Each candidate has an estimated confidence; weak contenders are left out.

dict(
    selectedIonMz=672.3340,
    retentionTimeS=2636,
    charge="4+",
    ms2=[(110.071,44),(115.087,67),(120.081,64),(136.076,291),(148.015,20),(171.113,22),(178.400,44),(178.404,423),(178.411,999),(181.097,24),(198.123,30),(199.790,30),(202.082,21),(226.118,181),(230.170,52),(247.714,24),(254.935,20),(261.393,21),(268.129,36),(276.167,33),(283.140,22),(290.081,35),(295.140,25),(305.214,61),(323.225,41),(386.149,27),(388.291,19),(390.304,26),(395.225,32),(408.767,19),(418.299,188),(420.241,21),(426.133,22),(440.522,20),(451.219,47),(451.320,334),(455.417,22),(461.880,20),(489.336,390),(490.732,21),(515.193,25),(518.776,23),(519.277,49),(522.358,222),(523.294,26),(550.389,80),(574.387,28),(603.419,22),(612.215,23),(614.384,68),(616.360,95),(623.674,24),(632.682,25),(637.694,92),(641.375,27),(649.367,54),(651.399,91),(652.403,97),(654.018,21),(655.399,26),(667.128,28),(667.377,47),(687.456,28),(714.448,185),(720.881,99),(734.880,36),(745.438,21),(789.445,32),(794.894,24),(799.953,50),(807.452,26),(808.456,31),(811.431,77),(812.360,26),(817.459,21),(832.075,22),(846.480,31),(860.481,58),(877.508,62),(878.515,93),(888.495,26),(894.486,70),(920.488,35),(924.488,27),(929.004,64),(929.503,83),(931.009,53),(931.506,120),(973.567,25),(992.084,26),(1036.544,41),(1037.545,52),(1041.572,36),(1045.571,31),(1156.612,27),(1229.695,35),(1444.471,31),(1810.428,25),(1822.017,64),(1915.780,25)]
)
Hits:
- [TMTpro]-IAPQYYDM[Oxidation]SNFPQC[Carbamidomethyl]EAK[TMTpro] [99%]
Error: +0.2 ppm | Intensity explained: 33% | Protein match: ATP-dependent RNA helicase DHX15 (DHX15, O43143) | Location: 761-777 | Precursor neutral mass: 2685.307 Da | Residues the ladder does not order: P3-Q4, Y6-F11, P12-Q13
Fragment matches:
ion	m/z
imm. F	120.081
imm. Y	136.076
whole tag	305.214
int. PQC[Carbamidomethyl]	386.149
a1	390.304
b1	418.299
int. YDM[Oxidation]	426.133
y1	451.320
b2	489.336
int. PQC[Carbamidomethyl]E	515.193
y6^2	518.776
y2	522.358
y3	651.399
b4	714.448
y4	811.431
b5-NH3	860.481
b5	877.508
y6	1036.544
y6 isotope	1037.545

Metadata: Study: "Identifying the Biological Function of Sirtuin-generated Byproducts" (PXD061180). Species sampled: Homo sapiens. The sample: strain: HCT116; material: cell lysate; extract: soluble fraction after 48-58 °C heat gradient; multiplexed treatments: water control, O-acetyl-ADP-ribose, ADP-ribose, nicotinamide, NAD, AMP (1 mM each). Digestion: trypsin. Fragmentation was carried out by HCD, with Orbitrap Fusion Lumos as the instrument.